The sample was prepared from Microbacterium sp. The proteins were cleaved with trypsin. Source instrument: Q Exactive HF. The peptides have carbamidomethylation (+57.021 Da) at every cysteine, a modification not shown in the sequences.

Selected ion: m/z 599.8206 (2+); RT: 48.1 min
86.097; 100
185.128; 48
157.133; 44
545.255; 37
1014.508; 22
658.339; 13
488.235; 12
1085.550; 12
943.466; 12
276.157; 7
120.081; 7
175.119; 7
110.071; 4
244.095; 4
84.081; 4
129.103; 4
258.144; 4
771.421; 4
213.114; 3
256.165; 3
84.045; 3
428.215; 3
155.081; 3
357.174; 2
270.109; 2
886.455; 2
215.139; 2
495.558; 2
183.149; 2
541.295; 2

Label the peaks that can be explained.
276.16 y2 +EK, 488.24 y4 +PD, 545.26 y5 +G, 658.34 y6 +L, 771.42 y7 +L, 886.46 y8 +D, 943.47 y9 +G, 1014.51 y10 +A, 1085.55 y11 +A, 185.13 b2 +IA, 256.17 b3 +A, 428.22 b5 +GD, 541.30 b6 +L, 129.10 y1-H2O, 258.14 y2-H2O, 157.13 a2, 155.08 internal-GP, 244.10 internal-AGD, 270.11 internal-GPD, 357.17 internal-AGDL, 84.05 imm. E-H2O, 84.08 imm. K-NH3, 86.10 imm. L/I

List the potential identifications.
IAAGDLLGPDEK
Est. probability: 99%

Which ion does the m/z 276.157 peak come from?
The peak at m/z 276.157 comes from y2, that is, the last 2 residues (EK), charge 1+.

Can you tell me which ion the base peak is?
At m/z 86.097 the ion is imm. L/I, which denotes the immonium ion of leucine or isoleucine.

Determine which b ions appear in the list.
b2, b3, b5 and b6.